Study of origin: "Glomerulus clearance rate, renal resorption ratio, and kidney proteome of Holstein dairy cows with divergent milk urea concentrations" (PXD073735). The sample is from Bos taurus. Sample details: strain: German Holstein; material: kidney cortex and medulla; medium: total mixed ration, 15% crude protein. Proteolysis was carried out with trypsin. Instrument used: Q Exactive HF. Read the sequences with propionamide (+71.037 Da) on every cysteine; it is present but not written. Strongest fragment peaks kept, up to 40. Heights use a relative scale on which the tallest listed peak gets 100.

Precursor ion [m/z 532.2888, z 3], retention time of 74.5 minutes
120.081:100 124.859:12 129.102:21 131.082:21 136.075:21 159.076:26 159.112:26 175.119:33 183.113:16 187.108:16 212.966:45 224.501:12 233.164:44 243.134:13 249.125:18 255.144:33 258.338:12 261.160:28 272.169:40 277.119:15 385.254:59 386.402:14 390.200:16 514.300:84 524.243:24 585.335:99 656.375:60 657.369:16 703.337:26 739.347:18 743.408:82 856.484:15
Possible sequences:
1) FLEFTTLSAAELPR: 99%
PTMs: none
Calculated mass: 1593.8403 Da
Precursor error: +2.7 ppm
Explained intensity: 74%
Bond coverage: 10 of 13
Taxon: Bos taurus
Order not shown by the fragments: F1-L2, F4-T6
Peaks accounted for:
175.119 y1
272.169 y2
385.254 y3
514.300 y4
585.335 y5
656.375 y6
743.408 y7
856.484 y8
261.160 b2
390.200 b3
255.144 y2-NH3
233.164 a2
131.082 internal SA-CO
159.076 internal SA
243.134 internal LE
249.125 internal FT
277.119 internal EF
120.081 imm F